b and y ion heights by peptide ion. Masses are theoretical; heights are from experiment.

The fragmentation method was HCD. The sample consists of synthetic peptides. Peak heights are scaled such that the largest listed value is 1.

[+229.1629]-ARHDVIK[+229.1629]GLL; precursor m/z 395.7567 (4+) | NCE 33
  132.102=0.17 y1
  229.158=0.02 b2^2
  237.136=0.01 b4^3
  245.186=0.02 y2
  297.687=0.02 b3^2
  355.201=0.42 b4^2
  404.735=0.18 b5^2
  426.940=0.21 b7^3
  427.273=0.11 y9^3
  445.947=1.00 b8^3
  457.308=0.02 b2
  461.277=0.04 b6^2
  483.642=0.26 b9^3
  659.465=0.01 y4
  668.417=0.02 b8^2

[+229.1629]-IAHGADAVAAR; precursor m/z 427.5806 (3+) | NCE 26
  175.119=0.22 y1
  246.156=0.06 y2
  276.179=0.89 b3^2
  304.690=1.00 b4^2
  317.193=0.32 y3
  340.208=0.41 b5^2
  343.254=0.07 b1
  397.722=0.95 b6^2
  414.291=0.67 b2
  416.262=0.29 y4
  433.240=0.49 b7^2
  434.225=0.10 y9^2
  482.774=0.11 b8^2
  487.299=0.46 y5
  518.293=0.09 b9^2
  551.350=0.13 b3
  602.326=0.66 y6
  673.363=0.24 y7
  730.384=0.67 y8

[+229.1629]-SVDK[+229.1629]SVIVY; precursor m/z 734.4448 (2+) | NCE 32
  281.150=0.02 y2
  317.202=0.03 b1
  416.271=0.02 b2
  444.781=0.04 b4^2
  488.297=0.13 b5^2
  531.298=0.15 b3
  537.832=0.60 b6^2
  594.374=1.00 b7^2
  643.908=0.77 b8^2
  937.592=0.11 y6
  975.588=0.02 b5
  1052.619=0.02 y7
  1074.656=0.04 b6
  1151.687=0.02 y8
  1187.740=0.03 b7

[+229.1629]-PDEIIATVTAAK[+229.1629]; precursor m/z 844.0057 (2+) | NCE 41
  376.276=0.53 y1
  442.250=0.96 b2
  447.313=0.33 y2
  518.350=0.25 y3
  571.292=1.00 b3
  619.398=0.32 y4
  684.377=0.64 b4
  718.466=0.12 y5
  797.461=0.41 b5
  819.514=0.14 y6
  868.498=0.27 b6
  890.551=0.15 y7
  969.545=0.17 b7
  1003.635=0.10 y8
  1068.614=0.05 b8
  1116.719=0.02 y9
  1169.661=0.03 b9
  1240.699=0.01 b10
  1245.762=0.02 y10
  1311.736=0.01 b11

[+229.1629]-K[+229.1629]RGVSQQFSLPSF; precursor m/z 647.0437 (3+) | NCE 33
  166.086=0.08 y1
  253.118=0.16 y2
  350.171=0.50 y3
  463.255=0.02 y4
  557.858=0.03 b6^2
  621.888=0.18 b7^2
  695.422=0.22 b8^2
  738.938=1.00 b9^2
  795.480=0.45 b10^2
  887.522=0.03 b12^2

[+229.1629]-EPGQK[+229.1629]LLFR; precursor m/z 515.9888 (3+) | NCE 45
  175.119=0.94 y1
  322.187=0.16 y2
  359.213=1.00 b1
  435.271=0.13 y3
  453.310=0.02 y5^2
  456.266=0.06 b2
  499.805=0.76 b5^2
  513.287=0.23 b3
  517.340=0.02 y6^2
  545.850=0.06 y7^2
  548.355=0.12 y4
  556.347=0.25 b6^2
  594.377=0.58 y8^2
  612.889=0.06 b7^2
  641.346=0.16 b4
  686.424=0.04 b8^2
  905.613=0.02 y5
  998.604=0.01 b5
  1090.693=0.04 y7
  1187.746=0.07 y8

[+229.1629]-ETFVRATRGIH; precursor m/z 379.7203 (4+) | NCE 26
  156.077=0.60 y1
  303.851=0.04 y8^3
  326.182=0.06 y3
  327.688=0.14 y6^2
  359.213=0.33 b1
  386.556=0.37 y10^3
  397.566=0.19 b8^3
  405.738=0.03 y7^2
  416.573=0.59 b9^3
  431.753=0.05 b5^2
  454.268=0.70 b10^3
  455.272=0.10 y8^2
  460.260=1.00 b2
  528.807=0.13 y9^2
  579.331=0.38 y10^2
  607.329=0.22 b3
  654.368=0.04 y6

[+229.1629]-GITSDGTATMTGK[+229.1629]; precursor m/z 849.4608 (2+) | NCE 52
  287.192=1.00 b1
  376.276=0.07 y1
  400.276=0.28 b2
  433.297=0.10 y2
  501.323=0.11 b3
  534.345=0.04 y3
  588.355=0.04 b4
  665.385=0.02 y4
  703.382=0.13 b5
  760.404=0.06 b6
  861.452=0.04 b7
  932.489=0.01 b8

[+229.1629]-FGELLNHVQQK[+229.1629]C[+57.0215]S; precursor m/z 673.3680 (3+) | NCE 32
  266.081=0.02 y2
  377.239=0.03 b1
  434.260=0.01 b2
  440.231=0.03 y5^2
  489.766=0.03 y6^2
  520.790=1.00 b7^2
  558.295=0.21 y7^2
  563.303=0.10 b3
  570.324=0.41 b8^2
  615.317=0.07 y8^2
  623.338=0.19 y3
  634.353=0.23 b9^2
  671.859=0.01 y9^2
  676.387=0.19 b4
  698.383=0.08 b10^2
  728.401=0.03 y10^2
  751.397=0.25 y4
  789.471=0.16 b5
  821.433=0.02 y12^2
  879.456=0.58 y5
  903.514=0.50 b6
  978.524=0.19 y6
  1040.573=0.05 b7
  1115.583=0.02 y7

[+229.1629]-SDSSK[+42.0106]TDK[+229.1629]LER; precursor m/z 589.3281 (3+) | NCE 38
  175.119=0.66 y1
  304.162=0.04 y2
  317.202=0.06 b1
  387.755=1.00 y4^2
  388.703=0.01 b5^2
  417.246=0.05 y3
  432.229=0.36 b2
  439.227=0.03 b6^2
  445.269=0.04 y5^2
  495.793=0.04 y6^2
  519.261=0.07 b3
  580.845=0.05 y7^2
  606.293=0.11 b4
  624.361=0.07 y8^2
  667.878=0.50 y9^2
  675.369=0.28 b8^2
  725.391=0.11 y10^2
  731.911=0.17 b9^2
  774.503=0.06 y4
  776.399=0.09 b5
  796.433=0.51 b10^2
  877.446=0.03 b6
  889.530=0.01 y5
  990.578=0.02 y6
  992.473=0.25 b7

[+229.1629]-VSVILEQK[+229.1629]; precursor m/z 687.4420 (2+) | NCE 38
  329.239=1.00 b1
  376.276=0.72 y1
  416.271=0.78 b2
  504.334=0.65 y2
  515.339=0.87 b3
  628.423=0.74 b4
  633.377=0.47 y3
  741.507=0.35 b5
  746.461=0.53 y4
  859.545=0.35 y5
  870.550=0.27 b6
  958.613=0.12 y6
  998.608=0.11 b7
  1045.646=0.46 y7

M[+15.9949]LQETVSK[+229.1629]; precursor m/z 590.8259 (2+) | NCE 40
  261.127=0.23 b2
  376.276=0.36 y1
  389.185=0.28 b3
  463.308=1.00 y2
  518.228=0.03 b4
  562.376=0.40 y3
  663.424=0.55 y4
  792.466=0.37 y5
  920.525=0.16 y6
  1033.609=0.02 y7

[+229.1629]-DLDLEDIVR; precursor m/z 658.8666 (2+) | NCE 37
  175.119=0.52 y1
  274.187=0.05 y2
  345.197=0.26 b1
  387.271=0.66 y3
  458.281=0.08 b2
  502.298=0.16 y4
  573.308=0.58 b3
  631.341=0.04 y5
  686.392=0.20 b4
  744.425=0.44 y6
  815.435=0.16 b5
  859.452=0.09 y7
  930.462=1.00 b6
  972.536=0.24 y8
  1043.546=0.18 b7
  1142.614=0.09 b8